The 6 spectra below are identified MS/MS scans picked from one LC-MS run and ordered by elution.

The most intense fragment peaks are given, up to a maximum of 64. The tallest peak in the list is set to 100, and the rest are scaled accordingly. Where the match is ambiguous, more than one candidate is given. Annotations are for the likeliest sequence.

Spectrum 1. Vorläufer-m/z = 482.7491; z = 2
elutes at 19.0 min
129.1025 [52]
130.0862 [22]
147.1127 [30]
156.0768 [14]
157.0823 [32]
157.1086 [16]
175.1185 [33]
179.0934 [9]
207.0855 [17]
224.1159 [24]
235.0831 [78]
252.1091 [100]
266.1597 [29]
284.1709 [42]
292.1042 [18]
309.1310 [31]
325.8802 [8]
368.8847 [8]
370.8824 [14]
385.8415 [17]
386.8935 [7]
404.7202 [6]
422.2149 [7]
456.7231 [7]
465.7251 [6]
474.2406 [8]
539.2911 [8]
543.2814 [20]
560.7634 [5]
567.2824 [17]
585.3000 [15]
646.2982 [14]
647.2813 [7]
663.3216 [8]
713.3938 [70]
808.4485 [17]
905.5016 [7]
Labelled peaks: y1 (147.11); y2 (284.17); y7 (713.39); b2 (252.11); b3 (309.13); b4 (422.21); y1-H2O (129.10); y1-NH3 (130.09); y2-H2O (266.16); b2-NH3 (235.08); b3-NH3 (292.10); b7-H2O (663.32); a2 (224.12); prec-NH3²⁺ (474.24)
Hits:
- NHGISTAHK, probability 0.99

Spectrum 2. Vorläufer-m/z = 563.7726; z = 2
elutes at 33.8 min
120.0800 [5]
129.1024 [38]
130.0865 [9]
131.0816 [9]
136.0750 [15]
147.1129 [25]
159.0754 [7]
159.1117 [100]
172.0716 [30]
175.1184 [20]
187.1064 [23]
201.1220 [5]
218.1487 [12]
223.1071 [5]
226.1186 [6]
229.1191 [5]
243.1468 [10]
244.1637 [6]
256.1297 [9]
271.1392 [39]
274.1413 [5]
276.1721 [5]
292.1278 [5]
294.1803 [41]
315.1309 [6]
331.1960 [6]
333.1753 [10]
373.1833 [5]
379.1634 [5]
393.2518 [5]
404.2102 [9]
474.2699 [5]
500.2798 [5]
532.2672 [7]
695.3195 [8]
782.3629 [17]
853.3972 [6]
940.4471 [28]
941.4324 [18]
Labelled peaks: y1 (147.11); y2 (218.15); y3 (333.18); y4 (404.21); y5 (532.27); y6 (695.32); y7 (782.36); y8 (853.40); y9 (940.45); b2 (187.11); b3 (274.14); y1-H2O (129.10); y1-NH3 (130.09); y2-NH3 (201.12); b3-H2O (256.13); a2 (159.11); int SA-CO (131.08); int SA (159.08); int YQ (292.13); int QAD (315.13); imm Y (136.08)
Hits:
- SVSASYQADAK, probability 0.99

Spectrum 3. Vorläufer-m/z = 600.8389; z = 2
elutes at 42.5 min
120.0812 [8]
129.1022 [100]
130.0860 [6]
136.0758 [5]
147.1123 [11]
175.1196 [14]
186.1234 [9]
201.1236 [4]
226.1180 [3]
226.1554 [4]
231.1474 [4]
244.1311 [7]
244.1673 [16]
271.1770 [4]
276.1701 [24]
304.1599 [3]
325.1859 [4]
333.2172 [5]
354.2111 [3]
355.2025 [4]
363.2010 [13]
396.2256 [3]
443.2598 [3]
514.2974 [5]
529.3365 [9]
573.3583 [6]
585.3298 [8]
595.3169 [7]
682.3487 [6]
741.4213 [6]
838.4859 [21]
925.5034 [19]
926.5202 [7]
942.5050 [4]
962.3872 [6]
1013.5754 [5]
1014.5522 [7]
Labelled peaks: y1 (147.11); y2 (244.17); y4 (443.26); y5 (514.30); y6 (585.33); y8 (741.42); y9 (838.49); y10 (925.50); b2 (276.17); b3 (363.20); y1-H2O (129.10); y1-NH3 (130.09); y2-H2O (226.16); y3-H2O (354.21); int PGVA (325.19); int PGVAA (396.23); imm F (120.08)
Hits:
- FKSPGVAAAQPK, probability 0.99

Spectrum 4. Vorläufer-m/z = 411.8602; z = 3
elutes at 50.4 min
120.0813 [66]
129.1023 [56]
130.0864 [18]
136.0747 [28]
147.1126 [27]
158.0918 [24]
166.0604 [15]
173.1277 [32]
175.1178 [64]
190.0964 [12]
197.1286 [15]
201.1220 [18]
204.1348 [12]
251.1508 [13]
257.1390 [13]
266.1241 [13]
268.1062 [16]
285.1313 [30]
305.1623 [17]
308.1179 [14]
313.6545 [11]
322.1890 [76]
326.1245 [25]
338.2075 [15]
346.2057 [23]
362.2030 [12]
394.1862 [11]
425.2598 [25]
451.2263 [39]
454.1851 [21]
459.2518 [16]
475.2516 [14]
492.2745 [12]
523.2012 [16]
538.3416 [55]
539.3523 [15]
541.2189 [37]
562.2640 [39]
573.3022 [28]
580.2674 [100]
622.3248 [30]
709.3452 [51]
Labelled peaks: y1 (175.12); y2 (322.19); y3 (451.23); y4 (580.27); b3 (326.12); b4 (454.19); b5 (541.22); y1-NH3 (158.09); y2-NH3 (305.16); y4-H2O (562.26); b3-H2O (308.12); b5-H2O (523.20); int SI-CO (173.13); int SI (201.12); int HQ (266.12); imm F (120.08)
Hits:
- GMHQSIEEFR, probability 0.99

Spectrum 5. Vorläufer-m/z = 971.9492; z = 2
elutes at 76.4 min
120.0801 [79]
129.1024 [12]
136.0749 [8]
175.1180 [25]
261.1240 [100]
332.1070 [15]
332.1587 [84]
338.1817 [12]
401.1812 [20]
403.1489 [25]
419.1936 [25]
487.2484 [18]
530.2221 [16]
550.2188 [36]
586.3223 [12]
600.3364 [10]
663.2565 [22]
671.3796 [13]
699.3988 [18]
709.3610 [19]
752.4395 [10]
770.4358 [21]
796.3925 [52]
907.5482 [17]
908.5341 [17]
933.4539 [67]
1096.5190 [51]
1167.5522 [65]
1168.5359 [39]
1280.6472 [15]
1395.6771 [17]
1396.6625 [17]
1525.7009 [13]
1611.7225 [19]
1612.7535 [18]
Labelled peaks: y1 (175.12); y2 (338.18); y6 (709.36); y7 (796.39); y8 (933.45); y9 (1096.52); y10 (1167.55); y11 (1280.65); y12 (1395.68); y14 (1611.72); b2 (261.12); b3 (332.16); b4 (419.19); b6 (663.26); b4-H2O (401.18); b5-H2O (530.22); int SED (332.11); imm F (120.08); imm Y (136.07)
Hits:
- [Acetyl]-AFASEDIAYHSSNAVYR, probability 0.99

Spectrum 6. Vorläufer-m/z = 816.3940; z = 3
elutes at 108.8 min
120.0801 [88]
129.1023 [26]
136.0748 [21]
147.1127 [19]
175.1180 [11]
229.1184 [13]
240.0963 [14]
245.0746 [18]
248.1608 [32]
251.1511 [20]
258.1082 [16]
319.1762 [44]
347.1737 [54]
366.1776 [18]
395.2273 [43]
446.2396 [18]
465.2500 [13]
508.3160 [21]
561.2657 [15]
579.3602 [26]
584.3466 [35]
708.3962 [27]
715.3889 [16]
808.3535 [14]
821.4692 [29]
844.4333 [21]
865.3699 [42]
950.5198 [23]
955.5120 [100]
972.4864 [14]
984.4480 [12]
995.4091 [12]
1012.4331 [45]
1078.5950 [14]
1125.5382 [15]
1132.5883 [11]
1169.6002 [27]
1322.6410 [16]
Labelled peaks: y1 (147.11); y2 (248.16); y3 (395.23); y4 (508.32); y5 (579.36); y6 (708.40); y7 (821.47); y8 (950.52); y9 (1078.60); y11 (1322.64); b2 (251.15); b3 (366.18); b4 (465.25); b6²⁺ (347.17); b7 (808.35); b8 (865.37); b9 (1012.43); b10 (1125.54); y1-H2O (129.10); b9-NH3 (995.41); a9 (984.45); int LD (229.12); int EQ-H2O (240.10); int EQ (258.11); imm F (120.08)
Hits:
- LHDVNNDGFLDEQELEALFTK, probability 0.99

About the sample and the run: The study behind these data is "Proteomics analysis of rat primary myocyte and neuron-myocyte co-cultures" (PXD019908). The sample was sourced from Rattus norvegicus. The study asks how sympathetic neurons affect cardiomyocyte network dynamics and conduction, using neonatal rat cardiomyocyte monocultures and sympathetic stellate neuron–cardiomyocyte co-cultures. Label-free proteomics compared co-cultures with myocyte monocultures. Only the co-culture runs are in this set. The protein sample was treated with trypsin for digestion. The instrument was Q Exactive.